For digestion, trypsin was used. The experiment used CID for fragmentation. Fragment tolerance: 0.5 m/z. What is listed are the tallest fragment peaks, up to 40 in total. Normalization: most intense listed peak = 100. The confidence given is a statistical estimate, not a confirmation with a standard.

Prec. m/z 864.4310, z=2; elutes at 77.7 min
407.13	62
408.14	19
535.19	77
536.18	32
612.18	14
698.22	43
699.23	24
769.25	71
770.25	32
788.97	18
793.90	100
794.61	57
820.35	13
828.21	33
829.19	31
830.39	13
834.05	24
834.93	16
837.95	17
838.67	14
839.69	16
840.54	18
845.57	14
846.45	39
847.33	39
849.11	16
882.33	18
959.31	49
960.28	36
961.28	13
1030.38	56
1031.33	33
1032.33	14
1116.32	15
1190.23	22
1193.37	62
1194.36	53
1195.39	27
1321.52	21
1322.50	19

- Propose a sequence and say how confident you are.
  #1 (pyro)-QVQC(cam)ISFIAYKPAGY, 99%

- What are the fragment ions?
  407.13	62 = y4
408.14	19 = y4 isotope
535.19	77 = y5
536.18	32 = y5 isotope
612.18	14 = b5
698.22	43 = y6
699.23	24 = b6
769.25	71 = y7
770.25	32 = y7 isotope
788.97	18 = ?
793.90	100 = ?
794.61	57 = ?
820.35	13 = ?
828.21	33 = b7-H2O
829.19	31 = ?
830.39	13 = ?
834.05	24 = ?
834.93	16 = ?
837.95	17 = ?
838.67	14 = ?
839.69	16 = ?
840.54	18 = ?
845.57	14 = ?
846.45	39 = ?
847.33	39 = ?
849.11	16 = ?
882.33	18 = y8
959.31	49 = b8
960.28	36 = b8 isotope
961.28	13 = ?
1030.38	56 = b9
1031.33	33 = b9 isotope
1032.33	14 = ?
1116.32	15 = y10
1190.23	22 = ?
1193.37	62 = b10
1194.36	53 = b10 isotope
1195.39	27 = ?
1321.52	21 = b11
1322.50	19 = b11 isotope

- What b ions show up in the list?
  b5, b6, b8, b9, b10 and b11.

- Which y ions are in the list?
  y4, y5, y6, y7, y8 and y10.

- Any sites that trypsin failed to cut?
  Zero missed sites.